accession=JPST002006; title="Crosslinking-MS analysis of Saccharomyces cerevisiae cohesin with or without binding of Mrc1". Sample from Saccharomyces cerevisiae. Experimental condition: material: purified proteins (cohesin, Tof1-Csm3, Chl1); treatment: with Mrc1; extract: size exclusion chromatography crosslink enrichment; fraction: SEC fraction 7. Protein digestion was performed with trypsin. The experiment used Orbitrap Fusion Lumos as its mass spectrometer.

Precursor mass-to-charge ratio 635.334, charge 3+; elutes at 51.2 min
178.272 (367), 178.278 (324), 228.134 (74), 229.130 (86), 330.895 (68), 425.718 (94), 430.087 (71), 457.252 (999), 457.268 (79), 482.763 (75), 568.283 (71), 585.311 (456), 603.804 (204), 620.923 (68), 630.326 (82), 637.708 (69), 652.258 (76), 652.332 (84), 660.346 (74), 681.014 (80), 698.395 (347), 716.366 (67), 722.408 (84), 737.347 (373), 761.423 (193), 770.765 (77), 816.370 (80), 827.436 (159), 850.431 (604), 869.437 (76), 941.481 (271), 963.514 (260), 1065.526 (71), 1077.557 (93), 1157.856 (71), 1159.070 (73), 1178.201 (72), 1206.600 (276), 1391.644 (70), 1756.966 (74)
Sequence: IHEVEEILNELQPNAR [high]
Chemical formula: C82H134N24O28 | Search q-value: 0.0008 | Protein match: Structural maintenance of chromosomes protein 1 (SMC1, P32908) | Species: Saccharomyces cerevisiae | Neutral mass: 1902.980 Da
Peak labels: 457.252: y4; 229.130: y4^2+; 585.311: y5; 698.395: y6; 827.436: y7; 941.481: y8; 737.347: b6; 850.431: b7; 425.718: b7^2+; 963.514: b8; 1077.557: b9; 1206.600: b10; 603.804: b10^2+; 660.346: b11^2+; 568.283: y5-NH3; 228.134: internal LN